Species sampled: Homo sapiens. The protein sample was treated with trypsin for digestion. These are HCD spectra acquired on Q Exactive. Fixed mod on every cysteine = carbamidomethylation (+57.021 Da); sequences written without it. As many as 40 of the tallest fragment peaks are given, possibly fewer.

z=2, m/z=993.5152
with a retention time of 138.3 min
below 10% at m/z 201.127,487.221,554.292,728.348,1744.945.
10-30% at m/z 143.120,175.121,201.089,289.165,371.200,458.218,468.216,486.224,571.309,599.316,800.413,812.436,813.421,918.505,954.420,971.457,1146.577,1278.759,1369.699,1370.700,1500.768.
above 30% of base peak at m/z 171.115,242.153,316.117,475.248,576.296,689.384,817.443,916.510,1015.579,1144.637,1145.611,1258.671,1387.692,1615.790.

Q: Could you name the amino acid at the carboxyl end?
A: It is arginine (R).

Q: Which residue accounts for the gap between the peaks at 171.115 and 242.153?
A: The observed gap, 71.038, agrees with the residue mass of alanine (A), 71.037.

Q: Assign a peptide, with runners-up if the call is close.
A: GLAEDIENEVVQITWNR
P(correct): 99%

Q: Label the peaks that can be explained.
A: y1 175.121 | y2 289.165 | y3 475.248 | y4 576.296 | y5 689.384 | y6 817.443 | y7 916.510 | y8 1015.579 | y9 1144.637 | y10 1258.671 | b2 171.115 | b3 242.153 | b4 371.200 | b5 486.224 | b6 599.316 | b7 728.348 | y3-NH3 458.218 | y6-NH3 800.413 | y11-H2O 1369.699 | y11-NH3 1370.700 | b5-H2O 468.216 | b9-NH3 954.420 | a2 143.120 | int AE 201.089 | int AED 316.117